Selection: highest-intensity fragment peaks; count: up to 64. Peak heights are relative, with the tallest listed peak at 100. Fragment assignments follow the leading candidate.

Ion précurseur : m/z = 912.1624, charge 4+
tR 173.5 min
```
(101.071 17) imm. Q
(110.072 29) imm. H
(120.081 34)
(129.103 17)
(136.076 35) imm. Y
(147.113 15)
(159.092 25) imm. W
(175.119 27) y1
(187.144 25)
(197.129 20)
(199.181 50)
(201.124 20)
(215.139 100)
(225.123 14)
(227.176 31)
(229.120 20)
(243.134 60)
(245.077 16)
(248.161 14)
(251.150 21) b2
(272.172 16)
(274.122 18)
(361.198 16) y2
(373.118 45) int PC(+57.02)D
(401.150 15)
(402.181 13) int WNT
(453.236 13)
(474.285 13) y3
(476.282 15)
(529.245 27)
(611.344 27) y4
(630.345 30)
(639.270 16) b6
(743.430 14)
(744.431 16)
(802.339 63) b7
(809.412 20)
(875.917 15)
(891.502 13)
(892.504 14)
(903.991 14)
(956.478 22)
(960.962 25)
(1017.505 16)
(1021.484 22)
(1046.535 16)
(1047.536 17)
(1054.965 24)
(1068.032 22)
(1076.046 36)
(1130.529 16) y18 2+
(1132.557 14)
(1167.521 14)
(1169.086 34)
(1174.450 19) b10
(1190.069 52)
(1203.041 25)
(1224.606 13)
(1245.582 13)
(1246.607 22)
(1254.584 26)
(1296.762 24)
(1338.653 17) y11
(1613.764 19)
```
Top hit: LHSDADYPC(+57.02)DLVGNWNTWYGEQDQAVHLWR
Probability: 0.90
Elemental formula: C163H225N45O50S
Theoretical neutral mass: 3644.6168 Da
Precursor error: +1.0 ppm
Share of listed intensity explained: 26%
Cleavages seen: 10 of 29
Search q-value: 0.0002
Source protein: Nipsnap homolog 1 (NIPSNAP1, A0A8V0X4M8)
Protein positions: 236-265
Organism: Gallus gallus
Neutral mass: 3644.620 Da

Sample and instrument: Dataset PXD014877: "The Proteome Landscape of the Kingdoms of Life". Experimental condition: organism: Gallus gallus; fraction: high-pH fraction 7. The peptides come from proteins digested with trypsin. Peptides were fragmented with HCD and the spectra were recorded on Q Exactive.